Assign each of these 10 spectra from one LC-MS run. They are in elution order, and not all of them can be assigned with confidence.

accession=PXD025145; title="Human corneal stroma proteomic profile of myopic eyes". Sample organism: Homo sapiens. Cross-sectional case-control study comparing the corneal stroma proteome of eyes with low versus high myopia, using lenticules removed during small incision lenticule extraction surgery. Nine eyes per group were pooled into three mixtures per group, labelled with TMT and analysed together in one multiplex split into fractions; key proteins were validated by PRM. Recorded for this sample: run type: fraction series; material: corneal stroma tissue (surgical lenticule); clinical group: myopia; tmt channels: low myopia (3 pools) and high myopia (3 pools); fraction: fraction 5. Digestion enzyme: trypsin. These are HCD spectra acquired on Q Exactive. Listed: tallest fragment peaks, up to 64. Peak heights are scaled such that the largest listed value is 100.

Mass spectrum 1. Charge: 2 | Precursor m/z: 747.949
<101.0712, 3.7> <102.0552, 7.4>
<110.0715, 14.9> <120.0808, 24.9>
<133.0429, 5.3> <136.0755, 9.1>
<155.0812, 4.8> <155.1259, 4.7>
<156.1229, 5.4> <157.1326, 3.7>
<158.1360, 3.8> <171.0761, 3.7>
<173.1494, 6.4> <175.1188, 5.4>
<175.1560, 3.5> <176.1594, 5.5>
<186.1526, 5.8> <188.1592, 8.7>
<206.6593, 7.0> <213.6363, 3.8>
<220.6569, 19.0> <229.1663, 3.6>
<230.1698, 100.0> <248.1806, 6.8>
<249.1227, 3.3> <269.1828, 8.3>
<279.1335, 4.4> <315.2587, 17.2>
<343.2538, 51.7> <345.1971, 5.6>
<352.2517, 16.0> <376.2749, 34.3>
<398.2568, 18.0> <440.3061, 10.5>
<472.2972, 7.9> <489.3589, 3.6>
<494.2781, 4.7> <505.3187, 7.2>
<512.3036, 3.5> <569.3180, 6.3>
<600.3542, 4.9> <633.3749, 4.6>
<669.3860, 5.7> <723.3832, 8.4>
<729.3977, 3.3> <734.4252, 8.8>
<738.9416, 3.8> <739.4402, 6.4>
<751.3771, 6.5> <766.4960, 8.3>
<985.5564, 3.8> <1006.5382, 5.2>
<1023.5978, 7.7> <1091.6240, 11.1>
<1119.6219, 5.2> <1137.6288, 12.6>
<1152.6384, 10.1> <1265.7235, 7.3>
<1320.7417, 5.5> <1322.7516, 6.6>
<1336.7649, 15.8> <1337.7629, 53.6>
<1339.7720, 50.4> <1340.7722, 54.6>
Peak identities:
mz,ion
101.07,Imm-Q
102.06,Imm-E
230.17,tag ion
315.26,a1
343.25,b1
376.27,y1
472.30,b2
489.36,y2
512.30,y7 2+
600.35,b3
723.38,a4
738.94,precursor-H2O 2+
739.44,precursor-NH3 2+
751.38,b4
1006.54,b7
1023.60,y7
1091.62,a8
1119.62,b8
1152.64,y8
Putative peptide: [+229.1629]-IEQELAAIK[+229.1629] + a sodium ion in place of a proton (+21.982 Da) (site open)
P(correct): 90%

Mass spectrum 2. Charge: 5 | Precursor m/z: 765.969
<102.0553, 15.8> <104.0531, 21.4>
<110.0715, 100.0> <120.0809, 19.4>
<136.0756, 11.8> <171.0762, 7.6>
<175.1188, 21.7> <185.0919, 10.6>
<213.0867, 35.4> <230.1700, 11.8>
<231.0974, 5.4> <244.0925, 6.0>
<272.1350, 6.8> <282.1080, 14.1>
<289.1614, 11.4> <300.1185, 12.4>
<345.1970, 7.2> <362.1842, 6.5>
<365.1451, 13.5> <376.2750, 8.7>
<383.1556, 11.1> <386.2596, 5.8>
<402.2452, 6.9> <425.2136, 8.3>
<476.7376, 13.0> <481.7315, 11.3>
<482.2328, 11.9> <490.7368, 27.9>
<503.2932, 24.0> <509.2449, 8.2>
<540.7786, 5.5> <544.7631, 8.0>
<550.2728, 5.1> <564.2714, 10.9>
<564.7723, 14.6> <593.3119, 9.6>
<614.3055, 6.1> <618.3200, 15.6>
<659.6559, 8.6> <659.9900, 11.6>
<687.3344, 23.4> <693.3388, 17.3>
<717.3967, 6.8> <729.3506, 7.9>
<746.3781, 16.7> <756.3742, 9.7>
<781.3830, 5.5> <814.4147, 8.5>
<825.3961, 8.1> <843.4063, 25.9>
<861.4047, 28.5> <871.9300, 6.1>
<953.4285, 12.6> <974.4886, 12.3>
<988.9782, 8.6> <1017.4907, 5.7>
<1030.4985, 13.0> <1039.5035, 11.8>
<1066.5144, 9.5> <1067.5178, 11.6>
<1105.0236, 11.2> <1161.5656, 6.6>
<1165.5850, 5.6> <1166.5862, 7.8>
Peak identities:
mz,ion
102.06,Imm-E
104.05,Imm-M
110.07,Imm-H
136.08,Imm-Y
175.12,y1
185.09,internal-PD-CO
213.09,internal-PD
230.17,tag ion
231.10,internal-TE
244.09,internal-DQ
272.14,y2-NH3
282.11,internal-PDS-H2O
289.16,y2
300.12,internal-PDS
345.20,b1
402.25,y3
503.29,y4
540.78,b8 2+
618.32,y5
659.66,b15 3+
659.99,b15 3+ isotope
693.34,b16 3+
717.40,b5
729.35,y6-NH3
746.38,y6
814.41,b12 2+
861.40,y7
871.93,b13 2+
974.49,y8
988.98,b15 2+
1030.50,b16-H2O 2+
1039.50,b16 2+
1105.02,b17 2+
1161.57,b18 2+
Putative peptide: [+229.1629]-DIASTPHELYRN[+0.9840]DYATMLPDSTEIDQDTINR with an M+1 precursor
P(correct): 90%
Modified residues: a TMT 6/10/11-plex tag on the N-terminus and deamidation on N12
Chemical formula: C160[13C]4H255N42[15N]O60S

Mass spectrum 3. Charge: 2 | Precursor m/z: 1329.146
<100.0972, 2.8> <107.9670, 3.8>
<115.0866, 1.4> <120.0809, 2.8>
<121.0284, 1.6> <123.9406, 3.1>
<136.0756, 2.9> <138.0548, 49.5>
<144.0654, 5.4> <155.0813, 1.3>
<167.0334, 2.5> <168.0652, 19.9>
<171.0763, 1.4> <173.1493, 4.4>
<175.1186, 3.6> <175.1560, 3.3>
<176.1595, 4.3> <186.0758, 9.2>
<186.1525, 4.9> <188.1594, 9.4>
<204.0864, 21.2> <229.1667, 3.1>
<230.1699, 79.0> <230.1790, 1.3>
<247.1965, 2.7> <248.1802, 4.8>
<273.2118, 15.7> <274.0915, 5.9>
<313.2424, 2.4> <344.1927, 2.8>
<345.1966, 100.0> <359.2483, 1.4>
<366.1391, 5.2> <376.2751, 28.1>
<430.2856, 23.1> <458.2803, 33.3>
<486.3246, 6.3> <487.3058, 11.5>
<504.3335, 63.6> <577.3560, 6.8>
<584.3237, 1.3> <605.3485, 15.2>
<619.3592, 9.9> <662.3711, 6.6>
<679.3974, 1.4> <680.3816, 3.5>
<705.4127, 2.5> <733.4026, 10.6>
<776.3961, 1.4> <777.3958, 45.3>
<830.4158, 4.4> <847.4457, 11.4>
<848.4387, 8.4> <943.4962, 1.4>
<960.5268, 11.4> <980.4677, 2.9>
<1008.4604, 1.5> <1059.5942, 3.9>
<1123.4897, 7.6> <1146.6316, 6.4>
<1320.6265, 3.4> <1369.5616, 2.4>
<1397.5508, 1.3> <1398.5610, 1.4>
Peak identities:
mz,ion
120.08,Imm-F
230.17,tag ion
345.20,b1
359.25,y1-NH3
376.28,y1
430.29,a2
458.28,b2
486.32,y2-H2O
487.31,y2-NH3
504.33,y2
577.36,a3
605.35,b3
619.36,y3
662.37,b4
733.40,y4
777.40,b5
830.42,b6-H2O
847.45,y5
848.44,b6
943.50,y6-NH3
960.53,y6
980.47,a7
1008.46,b7
1059.59,y7
1123.49,b8
1146.63,y8
1369.56,a10
1397.55,b10
1398.56,b10 isotope
Putative peptide: [+229.1629]-DIFGDAC[+57.0215]DNC[+57.0215]LSVLNNDQK[+229.1629] with an M+1 precursor
P(correct): 99%
Modified residues: a TMT 6/10/11-plex tag on the N-terminus, carbamidomethylation on C7, carbamidomethylation on C10 and a TMT 6/10/11-plex tag on K19
Chemical formula: C105[13C]8H180N28[15N]2O39S2

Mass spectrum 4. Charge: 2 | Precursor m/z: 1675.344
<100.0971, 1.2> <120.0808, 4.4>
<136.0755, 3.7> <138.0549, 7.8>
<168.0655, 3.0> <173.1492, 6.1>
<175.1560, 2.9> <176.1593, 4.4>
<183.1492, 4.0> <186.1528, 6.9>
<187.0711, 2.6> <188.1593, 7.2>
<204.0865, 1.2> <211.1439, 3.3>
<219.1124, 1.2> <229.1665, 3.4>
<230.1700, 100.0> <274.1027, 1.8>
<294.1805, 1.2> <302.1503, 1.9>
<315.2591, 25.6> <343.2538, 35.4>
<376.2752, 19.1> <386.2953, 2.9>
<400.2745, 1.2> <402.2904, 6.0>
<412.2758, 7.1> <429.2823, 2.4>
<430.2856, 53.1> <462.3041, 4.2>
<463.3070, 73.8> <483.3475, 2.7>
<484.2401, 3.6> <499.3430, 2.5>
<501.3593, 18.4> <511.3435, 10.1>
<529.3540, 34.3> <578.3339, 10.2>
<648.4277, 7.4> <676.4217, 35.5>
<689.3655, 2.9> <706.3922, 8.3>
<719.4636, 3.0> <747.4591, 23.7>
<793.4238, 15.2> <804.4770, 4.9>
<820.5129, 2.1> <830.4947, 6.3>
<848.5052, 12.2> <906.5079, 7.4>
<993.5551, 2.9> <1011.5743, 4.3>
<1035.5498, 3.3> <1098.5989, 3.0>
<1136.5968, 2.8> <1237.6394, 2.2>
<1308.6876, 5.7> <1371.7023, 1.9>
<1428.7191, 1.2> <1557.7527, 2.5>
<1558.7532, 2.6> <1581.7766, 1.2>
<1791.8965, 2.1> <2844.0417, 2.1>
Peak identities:
mz,ion
120.08,Imm-F
136.08,Imm-Y
183.15,internal-PL-CO
187.07,internal-GE
211.14,internal-PL
219.11,internal-FA
230.17,tag ion
274.10,internal-SGE
315.26,a1
343.25,b1
376.28,y1
402.29,a2
412.28,b2-H2O
430.29,b2
463.31,y2
484.24,internal-PLTGD
501.36,a3
511.34,b3-H2O
529.35,b3
578.33,y3
648.43,a4
676.42,b4
689.37,y4-NH3
706.39,y4
719.46,a5
747.46,b5
793.42,y5
820.51,a6
830.49,b6-H2O
848.51,b6
906.51,y6
993.56,b7-H2O
1011.57,b7
1035.55,y7
1098.60,b8
1136.60,y8
1237.64,y9
1308.69,y10
1371.70,b11
1428.72,b12
1557.75,b13
1558.75,b13 isotope
1581.78,y13
Putative peptide: [+229.1629]-ISVFATYSSGEGEPLTGDATTELSQDSK[+229.1629] with an M+1 precursor
P(correct): 99%
Modified residues: a TMT 6/10/11-plex tag on the N-terminus and a TMT 6/10/11-plex tag on K28
Chemical formula: C139[13C]8H232N32[15N]2O54

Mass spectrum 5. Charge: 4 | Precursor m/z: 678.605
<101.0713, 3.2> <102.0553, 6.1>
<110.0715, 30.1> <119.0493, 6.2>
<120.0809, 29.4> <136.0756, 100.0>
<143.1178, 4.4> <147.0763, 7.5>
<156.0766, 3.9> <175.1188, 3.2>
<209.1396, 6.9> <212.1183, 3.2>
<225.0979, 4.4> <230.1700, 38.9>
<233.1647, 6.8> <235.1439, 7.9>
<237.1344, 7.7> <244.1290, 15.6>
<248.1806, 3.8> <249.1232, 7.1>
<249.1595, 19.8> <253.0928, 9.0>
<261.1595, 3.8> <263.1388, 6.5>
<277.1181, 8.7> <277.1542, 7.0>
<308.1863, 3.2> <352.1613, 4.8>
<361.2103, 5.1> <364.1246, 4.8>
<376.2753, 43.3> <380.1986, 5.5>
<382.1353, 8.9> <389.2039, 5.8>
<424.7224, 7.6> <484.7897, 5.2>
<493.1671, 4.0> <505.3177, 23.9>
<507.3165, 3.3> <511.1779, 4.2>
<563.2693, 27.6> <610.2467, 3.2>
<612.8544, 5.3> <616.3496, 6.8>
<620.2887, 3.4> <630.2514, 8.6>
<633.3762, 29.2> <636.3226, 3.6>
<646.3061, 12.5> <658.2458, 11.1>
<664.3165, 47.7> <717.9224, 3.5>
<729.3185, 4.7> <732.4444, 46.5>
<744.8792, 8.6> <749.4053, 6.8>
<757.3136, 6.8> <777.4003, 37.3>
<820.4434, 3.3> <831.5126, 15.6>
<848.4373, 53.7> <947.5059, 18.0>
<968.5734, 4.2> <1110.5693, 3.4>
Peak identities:
mz,ion
101.07,Imm-Q
102.06,Imm-E
110.07,Imm-H
120.08,Imm-F
136.08,Imm-Y
209.14,internal-HV-CO
225.10,internal-N[+0.9840]H-CO
230.17,tag ion
233.16,internal-IF-CO
235.14,internal-VY-CO
237.13,internal-HV
249.12,internal-FE-CO
249.16,internal-YI-CO
253.09,internal-N[+0.9840]H
261.16,internal-IF
263.14,internal-VY
277.12,internal-FE
277.15,internal-YI
308.19,y3-H2O 2+
352.16,internal-N[+0.9840]HV
361.21,b1
364.12,internal-EN[+0.9840]H-H2O
376.28,y1
382.14,internal-EN[+0.9840]H
484.79,y6 2+
505.32,y2
511.18,internal-EEN[+0.9840]H
563.27,b3
616.35,y3-NH3
633.38,y3
636.32,a4
646.31,b4-H2O
664.32,b4
732.44,y4
744.88,y10 2+
749.41,a5
777.40,b5
820.44,a6
831.51,y5
848.44,b6
947.51,b7
968.57,y6
1110.57,b8
Putative peptide: [+229.1629]-MSDTLAVYIFEEN[+0.9840]HVVQEK[+229.1629]
P(correct): 90%
Modified residues: a TMT 6/10/11-plex tag on the N-terminus, deamidation on N13 and a TMT 6/10/11-plex tag on K19
Chemical formula: C116[13C]8H193N25[15N]2O38S

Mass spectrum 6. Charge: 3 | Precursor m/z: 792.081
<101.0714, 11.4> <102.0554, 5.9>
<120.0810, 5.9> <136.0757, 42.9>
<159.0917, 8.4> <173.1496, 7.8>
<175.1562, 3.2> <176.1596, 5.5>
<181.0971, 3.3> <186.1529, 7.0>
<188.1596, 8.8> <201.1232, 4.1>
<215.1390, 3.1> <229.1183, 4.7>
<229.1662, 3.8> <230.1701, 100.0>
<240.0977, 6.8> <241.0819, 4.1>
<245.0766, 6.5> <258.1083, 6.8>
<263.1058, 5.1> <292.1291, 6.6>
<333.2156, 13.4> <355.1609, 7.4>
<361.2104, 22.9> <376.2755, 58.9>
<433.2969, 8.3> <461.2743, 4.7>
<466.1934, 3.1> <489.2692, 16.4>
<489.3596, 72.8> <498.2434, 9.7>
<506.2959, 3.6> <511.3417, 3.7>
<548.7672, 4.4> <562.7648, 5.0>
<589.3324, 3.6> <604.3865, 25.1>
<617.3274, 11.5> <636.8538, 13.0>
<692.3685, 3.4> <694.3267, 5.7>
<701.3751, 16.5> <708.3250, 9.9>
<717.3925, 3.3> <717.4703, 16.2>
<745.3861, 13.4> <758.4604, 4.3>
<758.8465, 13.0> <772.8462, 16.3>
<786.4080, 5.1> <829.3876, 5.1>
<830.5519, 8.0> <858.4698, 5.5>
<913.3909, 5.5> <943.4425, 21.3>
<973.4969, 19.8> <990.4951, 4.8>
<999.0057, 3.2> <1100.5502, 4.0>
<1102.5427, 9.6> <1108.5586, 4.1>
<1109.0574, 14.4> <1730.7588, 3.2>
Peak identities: -
Putative peptide: unidentified

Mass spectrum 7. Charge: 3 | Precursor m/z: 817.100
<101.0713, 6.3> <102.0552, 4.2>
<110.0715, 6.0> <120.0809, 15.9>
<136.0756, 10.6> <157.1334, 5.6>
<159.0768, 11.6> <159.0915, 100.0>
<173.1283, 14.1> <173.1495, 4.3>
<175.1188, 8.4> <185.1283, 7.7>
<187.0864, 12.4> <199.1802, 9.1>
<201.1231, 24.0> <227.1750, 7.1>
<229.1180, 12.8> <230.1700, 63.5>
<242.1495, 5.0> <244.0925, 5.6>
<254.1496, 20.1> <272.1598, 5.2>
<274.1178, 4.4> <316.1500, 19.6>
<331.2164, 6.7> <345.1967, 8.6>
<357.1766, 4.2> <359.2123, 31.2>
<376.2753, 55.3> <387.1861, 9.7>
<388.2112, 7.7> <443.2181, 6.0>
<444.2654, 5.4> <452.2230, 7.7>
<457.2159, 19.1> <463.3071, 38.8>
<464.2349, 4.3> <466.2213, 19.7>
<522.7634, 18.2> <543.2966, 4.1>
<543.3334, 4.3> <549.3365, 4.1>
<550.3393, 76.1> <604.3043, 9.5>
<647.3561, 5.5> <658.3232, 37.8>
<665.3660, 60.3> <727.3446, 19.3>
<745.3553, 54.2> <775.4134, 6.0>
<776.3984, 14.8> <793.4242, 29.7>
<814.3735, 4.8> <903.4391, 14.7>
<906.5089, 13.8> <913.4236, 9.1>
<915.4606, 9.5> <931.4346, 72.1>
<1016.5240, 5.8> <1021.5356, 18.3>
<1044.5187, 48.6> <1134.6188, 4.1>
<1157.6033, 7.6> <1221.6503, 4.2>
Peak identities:
mz,ion
101.07,Imm-Q
102.06,Imm-E
157.13,internal-IA-CO
159.08,internal-AS
159.09,Imm-W
173.13,internal-SL-CO
185.13,internal-IA
199.18,internal-LI-CO
201.12,internal-SL
227.18,internal-LI
229.12,internal-LD
230.17,tag ion
242.15,internal-LQ
244.09,internal-QN[+0.9840]
254.15,internal-IAS-H2O
272.16,internal-IAS
274.12,internal-SW
316.15,internal-SLD
331.22,a1
357.18,internal-DLQ
359.21,b1
376.28,y1
387.19,internal-ASLD
388.21,y5-H2O 2+
463.31,y2
543.30,b3
550.34,y3
647.36,y4-H2O
658.32,b4
665.37,y4
727.34,b5-H2O
745.36,b5
775.41,y5-H2O
776.40,y5-NH3
793.42,y5
903.44,a6
906.51,y6
913.42,b6-H2O
931.43,b6
1016.52,a7
1021.54,y7
1044.52,b7
1134.62,y8
1157.60,b8
1221.65,y9
Putative peptide: [+229.1629]-EPSDSWLIASLDLQN[+0.9840]SSK[+229.1629]
P(correct): 99%
Modified residues: a TMT 6/10/11-plex tag on the N-terminus, deamidation on N15 and a TMT 6/10/11-plex tag on K18
Chemical formula: C102[13C]8H175N23[15N]2O37

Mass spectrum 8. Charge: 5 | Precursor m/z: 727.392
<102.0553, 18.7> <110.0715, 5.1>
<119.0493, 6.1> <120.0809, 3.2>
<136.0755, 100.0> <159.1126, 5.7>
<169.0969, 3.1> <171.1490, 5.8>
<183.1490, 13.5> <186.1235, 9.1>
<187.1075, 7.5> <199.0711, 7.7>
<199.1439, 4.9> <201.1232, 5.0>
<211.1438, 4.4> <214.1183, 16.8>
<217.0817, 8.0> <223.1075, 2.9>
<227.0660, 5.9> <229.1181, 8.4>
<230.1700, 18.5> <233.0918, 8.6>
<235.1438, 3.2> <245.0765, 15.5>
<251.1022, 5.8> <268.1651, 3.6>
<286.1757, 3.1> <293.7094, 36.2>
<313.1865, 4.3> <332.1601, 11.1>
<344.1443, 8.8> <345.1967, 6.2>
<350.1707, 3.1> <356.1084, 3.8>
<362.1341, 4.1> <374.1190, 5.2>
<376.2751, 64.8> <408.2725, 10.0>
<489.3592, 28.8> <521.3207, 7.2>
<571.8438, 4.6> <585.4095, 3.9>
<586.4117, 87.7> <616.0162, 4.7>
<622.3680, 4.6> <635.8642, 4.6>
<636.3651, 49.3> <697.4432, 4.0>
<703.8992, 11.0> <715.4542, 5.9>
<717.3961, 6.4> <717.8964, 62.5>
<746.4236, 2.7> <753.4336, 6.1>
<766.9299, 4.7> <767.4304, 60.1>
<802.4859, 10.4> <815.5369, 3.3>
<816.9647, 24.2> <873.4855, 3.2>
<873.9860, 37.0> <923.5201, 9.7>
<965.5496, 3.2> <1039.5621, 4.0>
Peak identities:
mz,ion
102.06,Imm-E
136.08,Imm-Y
159.11,internal-SV-CO
169.10,internal-SV-H2O
171.15,internal-VV-CO
183.15,internal-PL-CO
186.12,internal-VN-CO
187.11,internal-SV
199.07,internal-SE-H2O
199.14,internal-VV
201.12,internal-VE-CO
211.14,internal-PL
214.12,internal-VN
217.08,internal-SE
223.11,internal-YS-CO
227.07,internal-ED-H2O
229.12,internal-VE
230.17,tag ion
233.09,internal-YS-H2O
245.08,internal-ED
251.10,internal-YS
268.17,internal-SVV-H2O
286.18,internal-SVV
293.71,y3 2+
313.19,internal-VVN
332.16,internal-VYS-H2O
344.14,internal-VED
345.20,b1
350.17,internal-VYS
356.11,internal-EDE-H2O
374.12,internal-EDE
376.28,y1
408.27,b3 2+
489.36,y2
521.32,b5 2+
571.84,b6 2+
586.41,y3
636.37,b7 2+
697.44,y4-H2O
715.45,y4
717.90,b8 2+
767.43,b9 2+
802.49,y5
815.54,b3
816.96,b10 2+
873.99,b11 2+
923.52,b12 2+
965.55,y6
1039.56,b14-H2O 2+
Putative peptide: [+229.1629]-DLK[+229.1629]PETEYVVNVYSVVEDEYSEPLK[+229.1629] with an M+1 precursor
P(correct): 99%
Modified residues: a TMT 6/10/11-plex tag on the N-terminus, a TMT 6/10/11-plex tag on K3 and a TMT 6/10/11-plex tag on K25
Chemical formula: C157[13C]12H262N31[15N]3O53

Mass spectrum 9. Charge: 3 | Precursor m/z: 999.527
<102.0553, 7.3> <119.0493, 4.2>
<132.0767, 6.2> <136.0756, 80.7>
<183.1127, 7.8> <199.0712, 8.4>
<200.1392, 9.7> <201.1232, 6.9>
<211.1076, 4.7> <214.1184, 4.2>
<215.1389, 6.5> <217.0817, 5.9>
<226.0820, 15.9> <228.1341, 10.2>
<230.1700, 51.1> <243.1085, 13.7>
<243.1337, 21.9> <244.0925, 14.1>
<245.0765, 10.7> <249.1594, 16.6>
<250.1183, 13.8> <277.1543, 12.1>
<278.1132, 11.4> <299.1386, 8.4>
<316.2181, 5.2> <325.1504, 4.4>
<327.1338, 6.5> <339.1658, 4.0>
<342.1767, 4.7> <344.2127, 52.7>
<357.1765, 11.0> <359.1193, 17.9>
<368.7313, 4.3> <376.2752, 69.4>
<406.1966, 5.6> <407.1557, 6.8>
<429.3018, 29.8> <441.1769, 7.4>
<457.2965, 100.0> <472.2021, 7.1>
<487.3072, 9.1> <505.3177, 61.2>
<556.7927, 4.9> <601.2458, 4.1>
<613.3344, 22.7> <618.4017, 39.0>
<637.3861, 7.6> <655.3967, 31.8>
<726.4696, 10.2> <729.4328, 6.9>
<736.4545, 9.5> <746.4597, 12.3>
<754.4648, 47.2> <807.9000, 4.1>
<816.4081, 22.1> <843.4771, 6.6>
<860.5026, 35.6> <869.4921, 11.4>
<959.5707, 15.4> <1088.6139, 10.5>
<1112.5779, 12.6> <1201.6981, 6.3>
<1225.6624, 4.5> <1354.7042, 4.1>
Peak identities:
mz,ion
102.06,Imm-E
136.08,Imm-Y
183.11,internal-TV-H2O
200.14,internal-NL-CO
201.12,internal-TV
214.12,internal-VN
215.14,internal-LE-CO
217.08,internal-N[+0.9840]E-CO
226.08,internal-EN-H2O
228.13,internal-NL
230.17,tag ion
243.11,internal-NQ
243.13,internal-LE
244.09,internal-EN
245.08,internal-N[+0.9840]E
249.16,internal-YL-CO
250.12,internal-NY-CO
277.15,internal-YL
278.11,internal-NY
299.14,internal-YY-CO
316.22,a1
327.13,internal-YY
339.17,internal-ENL-H2O
342.18,internal-VNQ
344.21,b1
357.18,internal-ENL
359.12,internal-N[+0.9840]EN
376.28,y1
406.20,internal-YLE
407.16,internal-ENY
429.30,a2
441.18,internal-NYY
457.30,b2
472.20,internal-N[+0.9840]ENL
487.31,y2-H2O
505.32,y2
618.40,y3
637.39,b4-H2O
655.40,b4
726.47,a5
729.43,y4-NH3
736.45,b5-H2O
746.46,y4
754.46,b5
843.48,y5-NH3
860.50,y5
869.49,b6
959.57,y6
1088.61,y7
1112.58,b8
1201.70,y8
1225.66,b9
1354.70,b10
Putative peptide: [+229.1629]-NIPTVN[+0.9840]ENLENYYLEVNQLEK[+229.1629] with an M+1 precursor
P(correct): 90%
Modified residues: a TMT 6/10/11-plex tag on the N-terminus, deamidation on N6 and a TMT 6/10/11-plex tag on K21
Chemical formula: C128[13C]8H213N29[15N]2O44

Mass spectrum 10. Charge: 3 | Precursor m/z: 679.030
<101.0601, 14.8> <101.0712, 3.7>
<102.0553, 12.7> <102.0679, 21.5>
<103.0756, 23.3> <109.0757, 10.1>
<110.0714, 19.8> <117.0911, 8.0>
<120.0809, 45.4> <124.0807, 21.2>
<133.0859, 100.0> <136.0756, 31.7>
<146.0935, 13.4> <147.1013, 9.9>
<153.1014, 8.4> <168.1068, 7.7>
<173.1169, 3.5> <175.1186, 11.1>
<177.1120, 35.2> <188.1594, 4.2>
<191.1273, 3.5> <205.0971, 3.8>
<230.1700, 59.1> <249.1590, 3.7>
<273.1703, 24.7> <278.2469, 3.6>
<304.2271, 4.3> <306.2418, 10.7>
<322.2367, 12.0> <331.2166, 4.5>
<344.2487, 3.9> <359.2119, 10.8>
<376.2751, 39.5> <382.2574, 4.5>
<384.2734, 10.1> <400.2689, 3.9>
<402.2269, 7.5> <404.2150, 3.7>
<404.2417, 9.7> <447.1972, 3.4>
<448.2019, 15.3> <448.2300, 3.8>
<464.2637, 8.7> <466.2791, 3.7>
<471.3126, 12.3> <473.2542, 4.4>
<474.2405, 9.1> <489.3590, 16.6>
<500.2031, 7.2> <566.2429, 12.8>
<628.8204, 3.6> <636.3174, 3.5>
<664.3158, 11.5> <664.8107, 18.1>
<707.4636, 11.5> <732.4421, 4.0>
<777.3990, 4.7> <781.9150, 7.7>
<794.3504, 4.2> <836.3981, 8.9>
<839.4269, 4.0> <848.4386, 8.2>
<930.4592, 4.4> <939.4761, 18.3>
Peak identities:
mz,ion
102.06,Imm-E
120.08,Imm-F
136.08,Imm-Y
230.17,tag ion
331.22,a1
359.21,b1
376.28,y1
473.25,b2
489.36,y2
636.32,b3
707.46,y4
781.92,y11 2+
836.40,b5
Putative peptide: [+229.1629]-ENYAELLEDAFLK[+229.1629] plus a sodium ion in place of a proton (+21.982 Da), site not determined
P(correct): 90%